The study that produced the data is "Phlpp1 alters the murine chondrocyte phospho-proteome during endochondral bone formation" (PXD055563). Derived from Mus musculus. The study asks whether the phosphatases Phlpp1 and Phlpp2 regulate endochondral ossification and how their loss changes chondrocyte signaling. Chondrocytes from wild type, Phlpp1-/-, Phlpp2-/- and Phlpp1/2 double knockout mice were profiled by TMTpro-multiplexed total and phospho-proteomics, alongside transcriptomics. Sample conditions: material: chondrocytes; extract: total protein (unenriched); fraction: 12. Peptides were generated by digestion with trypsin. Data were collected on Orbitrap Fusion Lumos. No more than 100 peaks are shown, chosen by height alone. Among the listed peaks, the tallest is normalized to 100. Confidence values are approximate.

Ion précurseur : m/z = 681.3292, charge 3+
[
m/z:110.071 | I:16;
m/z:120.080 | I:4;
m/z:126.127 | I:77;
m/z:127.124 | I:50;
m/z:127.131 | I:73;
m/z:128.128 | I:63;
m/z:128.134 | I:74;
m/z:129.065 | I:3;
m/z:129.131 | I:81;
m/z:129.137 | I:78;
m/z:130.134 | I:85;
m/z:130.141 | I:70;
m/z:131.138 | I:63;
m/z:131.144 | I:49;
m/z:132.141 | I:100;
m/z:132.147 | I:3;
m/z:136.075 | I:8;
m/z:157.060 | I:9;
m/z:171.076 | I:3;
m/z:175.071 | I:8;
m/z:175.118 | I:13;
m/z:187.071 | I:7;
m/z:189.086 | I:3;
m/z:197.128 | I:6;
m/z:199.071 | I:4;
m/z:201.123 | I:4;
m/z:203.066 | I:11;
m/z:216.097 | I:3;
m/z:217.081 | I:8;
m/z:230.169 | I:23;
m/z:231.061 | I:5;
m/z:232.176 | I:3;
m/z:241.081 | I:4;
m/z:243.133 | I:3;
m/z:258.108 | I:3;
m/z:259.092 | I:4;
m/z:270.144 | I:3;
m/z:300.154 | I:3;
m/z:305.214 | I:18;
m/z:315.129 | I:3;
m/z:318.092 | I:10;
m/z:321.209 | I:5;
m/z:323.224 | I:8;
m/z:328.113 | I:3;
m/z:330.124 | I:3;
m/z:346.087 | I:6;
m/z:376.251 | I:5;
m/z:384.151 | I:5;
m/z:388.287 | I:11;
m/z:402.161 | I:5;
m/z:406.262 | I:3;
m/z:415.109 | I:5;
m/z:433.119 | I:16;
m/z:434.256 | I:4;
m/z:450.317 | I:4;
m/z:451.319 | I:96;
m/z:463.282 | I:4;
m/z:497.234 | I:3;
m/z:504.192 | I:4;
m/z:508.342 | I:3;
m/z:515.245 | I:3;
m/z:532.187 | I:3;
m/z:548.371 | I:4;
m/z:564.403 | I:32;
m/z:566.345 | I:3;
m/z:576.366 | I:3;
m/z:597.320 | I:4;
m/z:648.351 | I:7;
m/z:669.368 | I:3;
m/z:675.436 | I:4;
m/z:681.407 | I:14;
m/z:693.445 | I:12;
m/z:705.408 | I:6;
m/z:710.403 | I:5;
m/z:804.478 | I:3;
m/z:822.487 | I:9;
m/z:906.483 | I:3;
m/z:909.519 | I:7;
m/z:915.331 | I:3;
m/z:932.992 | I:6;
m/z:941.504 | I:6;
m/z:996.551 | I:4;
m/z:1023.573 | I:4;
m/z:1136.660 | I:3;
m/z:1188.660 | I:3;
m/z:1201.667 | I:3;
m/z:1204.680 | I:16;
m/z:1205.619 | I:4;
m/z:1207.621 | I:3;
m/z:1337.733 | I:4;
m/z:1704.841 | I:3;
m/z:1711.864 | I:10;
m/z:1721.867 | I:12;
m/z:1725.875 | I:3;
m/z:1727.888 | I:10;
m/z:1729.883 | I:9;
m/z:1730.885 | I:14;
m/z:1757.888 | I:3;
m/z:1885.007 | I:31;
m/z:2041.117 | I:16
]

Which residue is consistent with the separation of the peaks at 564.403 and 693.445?
Peak-to-peak difference 129.042; matches glutamate (E), residue mass 129.043.

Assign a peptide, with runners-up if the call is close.
SDDDVSGAGELSSEELK[+304.2071] - 0.99

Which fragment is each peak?
451.319 y_1 | 564.403 y_2 | 693.445 y_3 | 822.487 y_4 | 909.519 y_5 | 996.551 y_6 | 648.351 y_9++ | 203.066 b_2 | 318.092 b_3 | 433.119 b_4 | 532.187 b_5 | 675.436 y_3-H2O | 804.478 y_4-H2O | 415.109 b_4-H2O | 915.331 b_10-H2O | 175.071 a_2 | 504.192 a_5 | 216.097 int SGA | 258.108 int AGE | 300.154 int GEL | 315.129 int GAGE | 346.087 int DDD | 305.214 intact tag | 126.127 tag reporter | 127.124 tag reporter | 127.131 tag reporter | 128.128 tag reporter | 128.134 tag reporter | 129.131 tag reporter | 129.137 tag reporter | 130.134 tag reporter | 130.141 tag reporter | 131.138 tag reporter | 131.144 tag reporter | 132.141 tag reporter | 132.147 tag reporter

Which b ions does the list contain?
b2, b3, b4 and b5.

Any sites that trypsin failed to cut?
Zero missed sites.

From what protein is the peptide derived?
DNA replication licensing factor MCM7 (Mcm7, Q61881), residues 309 to 325.